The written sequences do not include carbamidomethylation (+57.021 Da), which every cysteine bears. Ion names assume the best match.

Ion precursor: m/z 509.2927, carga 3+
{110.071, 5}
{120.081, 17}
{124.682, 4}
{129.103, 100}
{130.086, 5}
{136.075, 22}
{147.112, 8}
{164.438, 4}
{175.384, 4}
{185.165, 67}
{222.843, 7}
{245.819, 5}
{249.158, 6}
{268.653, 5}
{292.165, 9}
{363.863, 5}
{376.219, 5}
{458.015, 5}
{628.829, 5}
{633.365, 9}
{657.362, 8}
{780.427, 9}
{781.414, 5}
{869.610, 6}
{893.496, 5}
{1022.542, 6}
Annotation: y1 147.112; y6 780.427; y10++ 657.362; b3 376.219; b5 633.365; b7 893.496; b8 1022.542; y1-H2O 129.103; y1-NH3 130.086; a2 185.165; int. YK 292.165; imm(F) 120.081; imm(Y) 136.075
Call: VLYKEIFEKTQK, almost certain
Modifications: none | Calculated monoisotopic mass: 1524.8552 Da | Matched intensity: 80% | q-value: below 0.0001 | Taxon: Nitrososphaera viennensis | Observed mass: 1524.856 Da

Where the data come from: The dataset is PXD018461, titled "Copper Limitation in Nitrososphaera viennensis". The material is from Nitrososphaera viennensis EN76. Experimental condition: strain: EN76; material: cells; treatment: copper limitation (TETA chelator); time: 13 days; extract: TRIzol protein extract. Enzyme: trypsin. These spectra were measured on Q Exactive Plus. Multiply charged fragments may be listed at their singly charged m/z, since the data were charge-deconvoluted.